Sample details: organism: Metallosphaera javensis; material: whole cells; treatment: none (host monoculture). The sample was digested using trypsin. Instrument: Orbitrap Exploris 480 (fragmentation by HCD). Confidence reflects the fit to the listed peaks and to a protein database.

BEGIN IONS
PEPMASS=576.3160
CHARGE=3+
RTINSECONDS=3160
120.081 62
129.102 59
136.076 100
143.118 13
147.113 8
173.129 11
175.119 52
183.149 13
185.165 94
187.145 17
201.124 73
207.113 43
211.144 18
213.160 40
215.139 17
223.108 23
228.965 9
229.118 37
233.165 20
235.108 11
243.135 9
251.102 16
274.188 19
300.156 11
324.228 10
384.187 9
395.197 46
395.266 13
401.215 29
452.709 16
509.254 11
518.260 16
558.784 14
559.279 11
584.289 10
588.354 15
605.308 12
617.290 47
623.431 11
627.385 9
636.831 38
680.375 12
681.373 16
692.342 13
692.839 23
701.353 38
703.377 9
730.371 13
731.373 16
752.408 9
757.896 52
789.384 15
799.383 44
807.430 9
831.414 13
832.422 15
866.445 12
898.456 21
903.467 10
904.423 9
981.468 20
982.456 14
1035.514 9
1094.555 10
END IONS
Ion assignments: 175.119 [y1 +R]; 789.384 [y6]; 395.197 [y6^2]; 904.423 [y7 +N[+0.9840]]; 452.709 [y7^2]; 509.254 [y8^2 +L]; 558.784 [y9^2 +V]; 636.831 [y11^2 +GV]; 701.353 [y12^2 +E]; 757.896 [y13^2 +I]; 807.430 [y14^2 +V]; 213.160 [b2 +LV]; 692.342 [y12-18^2]; 692.839 [y12-17^2]; 185.165 [a2]; 300.156 [int. IEG]
Call: LVIEGVVLN[+0.9840]AEEERR - high
Modified residues: deamidation on N9; Formula: C74H127N21O26; Monoisotopic mass: 1725.9261 Da; Precursor mass error: +0.0 ppm; Share of listed intensity explained: 32%; Bonds covered: 9 of 14; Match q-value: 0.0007; Neutral mass: 1725.926 Da; Order not fixed by the main ion series: G5-V6, A10-R14